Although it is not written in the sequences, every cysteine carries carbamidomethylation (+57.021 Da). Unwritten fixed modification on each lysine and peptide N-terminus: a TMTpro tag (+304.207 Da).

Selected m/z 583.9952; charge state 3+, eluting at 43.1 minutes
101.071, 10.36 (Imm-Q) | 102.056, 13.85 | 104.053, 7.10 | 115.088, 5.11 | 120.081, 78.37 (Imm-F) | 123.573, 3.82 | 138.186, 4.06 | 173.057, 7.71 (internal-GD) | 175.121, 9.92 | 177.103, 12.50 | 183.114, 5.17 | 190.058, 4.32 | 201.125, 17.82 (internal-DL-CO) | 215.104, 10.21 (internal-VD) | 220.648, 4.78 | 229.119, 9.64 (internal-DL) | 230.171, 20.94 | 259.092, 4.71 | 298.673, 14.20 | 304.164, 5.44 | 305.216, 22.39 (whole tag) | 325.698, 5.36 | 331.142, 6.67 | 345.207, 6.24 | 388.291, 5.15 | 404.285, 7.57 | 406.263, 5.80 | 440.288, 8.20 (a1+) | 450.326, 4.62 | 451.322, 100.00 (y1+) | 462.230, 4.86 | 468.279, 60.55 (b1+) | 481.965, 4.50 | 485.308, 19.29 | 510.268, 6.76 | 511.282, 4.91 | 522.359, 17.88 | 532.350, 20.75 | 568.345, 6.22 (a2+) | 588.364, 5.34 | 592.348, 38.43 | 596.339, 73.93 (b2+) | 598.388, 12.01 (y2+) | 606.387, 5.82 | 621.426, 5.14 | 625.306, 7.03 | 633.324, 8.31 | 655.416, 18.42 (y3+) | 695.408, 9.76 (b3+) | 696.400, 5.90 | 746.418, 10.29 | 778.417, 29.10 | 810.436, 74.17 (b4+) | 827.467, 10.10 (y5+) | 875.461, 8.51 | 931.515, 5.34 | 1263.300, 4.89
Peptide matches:
#1 YQVDLGDGFK [99%]
Mods: only the fixed ones | Chemical formula: C68[13C]14H126N14[15N]4O23 | Intensity explained: 59% | Cleavages seen: 8 of 9 | Protein match: VPS10 domain-containing receptor SorCS2 (Sorcs2, Q9EPR5) | Location: 816-825 | Species: Mus musculus | Measured neutral mass: 1748.964 Da

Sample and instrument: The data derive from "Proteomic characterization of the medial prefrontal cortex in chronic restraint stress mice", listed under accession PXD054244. Biological source: Mus musculus. The sample: material: medial prefrontal cortex. Peptides were generated by digestion with trypsin. MS/MS acquired on Orbitrap Fusion Lumos.